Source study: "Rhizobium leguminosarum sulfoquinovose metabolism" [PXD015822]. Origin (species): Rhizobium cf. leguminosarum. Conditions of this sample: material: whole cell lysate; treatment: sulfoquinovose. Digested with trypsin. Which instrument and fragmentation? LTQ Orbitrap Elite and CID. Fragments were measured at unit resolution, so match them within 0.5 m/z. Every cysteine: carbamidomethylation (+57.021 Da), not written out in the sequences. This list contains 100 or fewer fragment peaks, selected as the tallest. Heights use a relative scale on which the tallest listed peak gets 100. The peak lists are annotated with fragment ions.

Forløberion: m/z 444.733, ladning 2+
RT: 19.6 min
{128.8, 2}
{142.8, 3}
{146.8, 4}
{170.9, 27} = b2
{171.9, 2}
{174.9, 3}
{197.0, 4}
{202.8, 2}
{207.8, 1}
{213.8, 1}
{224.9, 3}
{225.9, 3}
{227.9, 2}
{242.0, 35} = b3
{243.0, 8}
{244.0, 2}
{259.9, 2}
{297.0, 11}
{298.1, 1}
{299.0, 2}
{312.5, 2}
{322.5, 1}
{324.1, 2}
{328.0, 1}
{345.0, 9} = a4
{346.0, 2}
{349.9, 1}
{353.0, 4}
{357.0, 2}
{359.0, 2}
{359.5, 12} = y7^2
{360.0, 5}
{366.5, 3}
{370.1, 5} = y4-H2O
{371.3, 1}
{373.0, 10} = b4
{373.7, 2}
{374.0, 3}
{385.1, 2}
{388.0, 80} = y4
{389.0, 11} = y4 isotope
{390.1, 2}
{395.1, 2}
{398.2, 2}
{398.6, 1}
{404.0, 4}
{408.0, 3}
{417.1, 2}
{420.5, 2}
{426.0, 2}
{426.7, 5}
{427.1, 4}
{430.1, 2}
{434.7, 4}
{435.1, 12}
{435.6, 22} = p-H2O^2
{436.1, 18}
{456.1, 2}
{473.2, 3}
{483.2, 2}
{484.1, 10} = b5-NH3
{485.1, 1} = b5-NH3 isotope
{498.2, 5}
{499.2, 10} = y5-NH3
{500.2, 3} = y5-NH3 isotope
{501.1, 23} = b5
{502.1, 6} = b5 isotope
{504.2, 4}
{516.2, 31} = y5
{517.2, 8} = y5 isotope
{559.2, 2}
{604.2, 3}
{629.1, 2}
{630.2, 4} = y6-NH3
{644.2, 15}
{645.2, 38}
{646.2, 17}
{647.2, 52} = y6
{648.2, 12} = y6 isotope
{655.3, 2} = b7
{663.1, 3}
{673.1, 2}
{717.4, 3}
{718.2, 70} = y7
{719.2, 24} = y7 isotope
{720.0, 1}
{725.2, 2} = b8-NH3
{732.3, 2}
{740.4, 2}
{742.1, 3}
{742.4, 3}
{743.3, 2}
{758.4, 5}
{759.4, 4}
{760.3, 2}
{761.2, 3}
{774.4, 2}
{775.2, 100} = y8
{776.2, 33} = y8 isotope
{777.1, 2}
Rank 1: IGAMQPGSK
P(correct): 0.99
PTMs: none | Elemental formula: C37H65N11O12S | Matched intensity: 68% | Observed mass: 887.451 Da | Residues the ladder does not order: P6-G7, S8-K9